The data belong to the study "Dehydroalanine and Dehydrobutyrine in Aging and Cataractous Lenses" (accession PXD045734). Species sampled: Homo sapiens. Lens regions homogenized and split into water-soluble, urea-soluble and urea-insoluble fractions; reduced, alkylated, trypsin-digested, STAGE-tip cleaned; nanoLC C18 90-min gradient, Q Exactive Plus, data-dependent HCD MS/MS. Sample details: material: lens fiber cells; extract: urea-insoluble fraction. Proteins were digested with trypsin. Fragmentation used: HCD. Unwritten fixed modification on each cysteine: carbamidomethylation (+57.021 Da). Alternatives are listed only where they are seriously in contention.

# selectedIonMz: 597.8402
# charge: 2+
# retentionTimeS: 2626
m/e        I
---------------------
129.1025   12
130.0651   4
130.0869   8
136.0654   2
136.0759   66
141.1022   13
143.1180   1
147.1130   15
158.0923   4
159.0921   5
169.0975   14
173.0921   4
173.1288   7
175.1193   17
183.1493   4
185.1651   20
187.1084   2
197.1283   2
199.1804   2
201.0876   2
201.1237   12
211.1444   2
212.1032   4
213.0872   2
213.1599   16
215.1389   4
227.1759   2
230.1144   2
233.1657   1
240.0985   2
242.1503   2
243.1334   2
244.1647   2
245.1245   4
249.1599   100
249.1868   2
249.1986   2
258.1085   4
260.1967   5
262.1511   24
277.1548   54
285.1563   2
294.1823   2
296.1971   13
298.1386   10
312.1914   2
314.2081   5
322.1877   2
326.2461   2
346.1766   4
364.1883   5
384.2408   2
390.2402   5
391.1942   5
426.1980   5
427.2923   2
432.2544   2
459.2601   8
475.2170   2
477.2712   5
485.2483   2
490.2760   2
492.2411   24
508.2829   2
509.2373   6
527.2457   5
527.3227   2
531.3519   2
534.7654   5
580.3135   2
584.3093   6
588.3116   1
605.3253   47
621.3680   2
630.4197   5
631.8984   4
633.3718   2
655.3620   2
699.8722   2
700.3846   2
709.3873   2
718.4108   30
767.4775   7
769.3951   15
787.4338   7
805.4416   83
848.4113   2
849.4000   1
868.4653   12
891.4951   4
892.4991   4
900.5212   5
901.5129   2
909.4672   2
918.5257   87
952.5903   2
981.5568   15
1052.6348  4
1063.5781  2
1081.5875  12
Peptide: LYLSLLTESR
Confidence: 99%
Modifications: none; Elemental formula: C54H91N13O17; Protein's organism: Homo sapiens; Observed mass: 1193.666 Da
Assignments: 136.0759 (immonium Y), 158.0923 (y1-NH3), 173.1288 (int. LS-CO), 175.1193 (y1), 197.1283 (int. LT-H2O), 199.1804 (int. LL-CO), 201.1237 (int. LS), 215.1389 (int. LT), 227.1759 (int. LL), 245.1245 (y2-NH3), 249.1599 (a2), 262.1511 (y2), 277.1548 (b2), 296.1971 (int. LSL-H2O), 314.2081 (int. LSL), 346.1766 (int. YLS-H2O), 364.1883 (int. YLS), 390.2402 (b3), 391.1942 (y3), 427.2923 (int. LSLL), 459.2601 (b4-H2O), 475.2170 (y4-NH3), 477.2712 (b4), 492.2411 (y4), 605.3253 (y5), 718.4108 (y6), 787.4338 (y7-H2O), 805.4416 (y7), 900.5212 (y8-H2O), 918.5257 (y8), 1063.5781 (y9-H2O), 1081.5875 (y9)